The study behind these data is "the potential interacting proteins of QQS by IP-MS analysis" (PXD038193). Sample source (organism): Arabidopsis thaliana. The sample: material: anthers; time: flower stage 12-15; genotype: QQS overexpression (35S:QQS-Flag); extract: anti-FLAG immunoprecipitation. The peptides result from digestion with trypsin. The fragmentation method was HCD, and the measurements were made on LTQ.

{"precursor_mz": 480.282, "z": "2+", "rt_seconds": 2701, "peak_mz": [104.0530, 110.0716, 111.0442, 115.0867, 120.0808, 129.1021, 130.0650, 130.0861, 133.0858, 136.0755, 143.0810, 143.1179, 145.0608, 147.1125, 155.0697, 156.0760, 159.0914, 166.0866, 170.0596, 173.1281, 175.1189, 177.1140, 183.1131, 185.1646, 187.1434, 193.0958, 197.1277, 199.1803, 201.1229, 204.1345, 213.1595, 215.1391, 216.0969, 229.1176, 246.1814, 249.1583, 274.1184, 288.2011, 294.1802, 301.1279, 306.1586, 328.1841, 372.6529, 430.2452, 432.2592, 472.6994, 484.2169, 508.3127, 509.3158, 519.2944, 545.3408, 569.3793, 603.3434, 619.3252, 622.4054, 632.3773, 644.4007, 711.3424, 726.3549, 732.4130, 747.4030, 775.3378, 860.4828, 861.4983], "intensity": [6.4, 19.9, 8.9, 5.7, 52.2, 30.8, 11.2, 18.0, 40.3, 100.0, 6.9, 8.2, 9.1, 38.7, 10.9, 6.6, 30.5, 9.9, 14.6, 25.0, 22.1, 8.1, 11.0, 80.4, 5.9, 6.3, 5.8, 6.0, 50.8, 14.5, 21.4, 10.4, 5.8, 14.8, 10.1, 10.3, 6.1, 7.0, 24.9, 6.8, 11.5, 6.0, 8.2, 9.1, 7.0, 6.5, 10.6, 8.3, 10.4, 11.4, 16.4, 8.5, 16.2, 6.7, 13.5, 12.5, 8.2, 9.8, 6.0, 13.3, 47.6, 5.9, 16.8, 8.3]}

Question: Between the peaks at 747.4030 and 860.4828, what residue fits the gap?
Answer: Peak-to-peak difference 113.0798; matches leucine or isoleucine (L/I), residue mass 113.0841.

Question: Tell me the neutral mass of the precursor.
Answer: (m/z − 1.00728) × 2 = 958.549 Da.

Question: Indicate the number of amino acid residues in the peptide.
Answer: 8 residues.

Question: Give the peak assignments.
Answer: y(1)-H2O = 129.1021; y(1)-NH3 = 130.0861; y(1) = 147.1125; imm. W = 159.0914; a(2) = 185.1646; b(2) = 213.1595; y(2) = 246.1814; b(3) = 328.1841; y(3) = 432.2592; y(4) = 519.2944; y(5) = 632.3773; y(6) = 747.4030; y(7) = 860.4828

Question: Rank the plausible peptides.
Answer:
1) VLDLSWVK 0.99